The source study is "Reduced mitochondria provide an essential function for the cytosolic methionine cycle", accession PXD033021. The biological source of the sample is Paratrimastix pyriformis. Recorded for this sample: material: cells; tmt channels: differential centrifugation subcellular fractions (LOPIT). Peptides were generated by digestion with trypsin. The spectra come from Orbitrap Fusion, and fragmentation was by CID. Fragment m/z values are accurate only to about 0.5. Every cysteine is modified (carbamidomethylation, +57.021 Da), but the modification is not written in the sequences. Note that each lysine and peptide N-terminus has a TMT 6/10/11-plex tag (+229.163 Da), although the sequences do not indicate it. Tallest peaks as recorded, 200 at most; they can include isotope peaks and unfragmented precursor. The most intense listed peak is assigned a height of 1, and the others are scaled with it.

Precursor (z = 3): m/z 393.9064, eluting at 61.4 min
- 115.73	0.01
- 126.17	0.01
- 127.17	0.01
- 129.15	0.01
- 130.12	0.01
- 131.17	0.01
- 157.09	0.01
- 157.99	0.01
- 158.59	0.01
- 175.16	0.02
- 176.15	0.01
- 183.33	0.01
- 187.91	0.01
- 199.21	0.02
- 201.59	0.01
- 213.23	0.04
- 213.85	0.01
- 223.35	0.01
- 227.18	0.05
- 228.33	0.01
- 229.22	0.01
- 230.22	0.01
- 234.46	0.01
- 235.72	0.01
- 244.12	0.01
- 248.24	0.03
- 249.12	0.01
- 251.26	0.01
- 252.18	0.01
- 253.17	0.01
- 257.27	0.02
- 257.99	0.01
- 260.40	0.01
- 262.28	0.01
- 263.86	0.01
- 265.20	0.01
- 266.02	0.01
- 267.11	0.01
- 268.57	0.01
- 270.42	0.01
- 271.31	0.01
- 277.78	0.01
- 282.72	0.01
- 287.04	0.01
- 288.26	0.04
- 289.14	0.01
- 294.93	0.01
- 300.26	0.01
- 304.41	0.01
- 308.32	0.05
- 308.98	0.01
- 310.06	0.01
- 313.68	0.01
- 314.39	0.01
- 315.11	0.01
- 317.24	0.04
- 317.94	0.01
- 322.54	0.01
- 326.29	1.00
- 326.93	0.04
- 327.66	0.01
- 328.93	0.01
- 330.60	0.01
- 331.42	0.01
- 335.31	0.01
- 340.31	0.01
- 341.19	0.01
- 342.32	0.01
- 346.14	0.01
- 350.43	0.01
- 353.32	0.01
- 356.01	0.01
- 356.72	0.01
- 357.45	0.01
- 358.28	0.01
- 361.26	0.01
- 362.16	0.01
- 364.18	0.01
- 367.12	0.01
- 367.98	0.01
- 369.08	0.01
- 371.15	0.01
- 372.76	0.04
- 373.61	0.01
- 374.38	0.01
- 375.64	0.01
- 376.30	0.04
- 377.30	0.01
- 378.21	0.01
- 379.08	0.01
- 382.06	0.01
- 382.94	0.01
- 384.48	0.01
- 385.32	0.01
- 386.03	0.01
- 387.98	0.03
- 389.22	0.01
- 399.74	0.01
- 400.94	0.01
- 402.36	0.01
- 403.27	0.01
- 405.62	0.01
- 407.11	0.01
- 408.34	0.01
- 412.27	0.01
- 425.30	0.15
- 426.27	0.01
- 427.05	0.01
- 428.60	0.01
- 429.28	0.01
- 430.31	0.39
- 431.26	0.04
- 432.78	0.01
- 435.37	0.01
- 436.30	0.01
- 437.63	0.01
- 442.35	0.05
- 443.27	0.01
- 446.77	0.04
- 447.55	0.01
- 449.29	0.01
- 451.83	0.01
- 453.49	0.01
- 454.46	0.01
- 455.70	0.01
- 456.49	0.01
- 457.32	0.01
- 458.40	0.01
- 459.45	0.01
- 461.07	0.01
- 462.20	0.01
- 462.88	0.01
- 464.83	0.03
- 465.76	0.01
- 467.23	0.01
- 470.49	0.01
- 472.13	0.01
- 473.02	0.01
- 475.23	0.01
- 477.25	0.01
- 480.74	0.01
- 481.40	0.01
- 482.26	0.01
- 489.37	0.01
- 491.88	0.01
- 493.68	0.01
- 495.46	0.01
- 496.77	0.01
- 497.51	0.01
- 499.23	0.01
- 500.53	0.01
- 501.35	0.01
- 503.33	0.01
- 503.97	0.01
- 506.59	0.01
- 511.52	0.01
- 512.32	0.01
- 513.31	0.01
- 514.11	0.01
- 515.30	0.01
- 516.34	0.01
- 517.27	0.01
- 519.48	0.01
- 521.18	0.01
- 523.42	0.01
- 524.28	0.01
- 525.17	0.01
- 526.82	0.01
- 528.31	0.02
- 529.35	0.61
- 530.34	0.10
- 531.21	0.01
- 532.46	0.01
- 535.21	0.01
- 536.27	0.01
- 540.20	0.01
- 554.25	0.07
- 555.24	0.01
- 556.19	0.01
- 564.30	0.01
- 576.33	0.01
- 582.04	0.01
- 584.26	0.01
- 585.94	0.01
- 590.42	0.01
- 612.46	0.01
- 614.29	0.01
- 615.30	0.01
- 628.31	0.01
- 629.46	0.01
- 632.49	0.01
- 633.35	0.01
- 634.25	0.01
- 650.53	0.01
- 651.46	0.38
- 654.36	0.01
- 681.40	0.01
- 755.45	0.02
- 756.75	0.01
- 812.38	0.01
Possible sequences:
  SLVPEHLR | 99%
Molecular formula: C50[13C]4H91N14[15N]O14; Calculated monoisotopic mass: 1178.6974 Da; Mass error: -0.1 ppm; Explained intensity: 74%; Protein: Glycogen synthase kinase-3 beta (PAPYR_8683, A0ABQ8UA18); Protein's organism: Paratrimastix pyriformis
Fragment assignments: 326.29 -> y5^2 | 529.35 -> b3 | 430.31 -> b2 | 651.46 -> y5 | 425.30 -> y3 | 530.34 -> b3 isotope | 554.25 -> y4 | 317.24 -> b1 | 213.23 -> y3^2 | 431.26 -> b2 isotope | 446.77 -> b6^2 | 288.26 -> y2 | 387.98 -> prec-H2O^3 | 755.45 -> b5 | 426.27 -> y3 isotope | 555.24 -> y4 isotope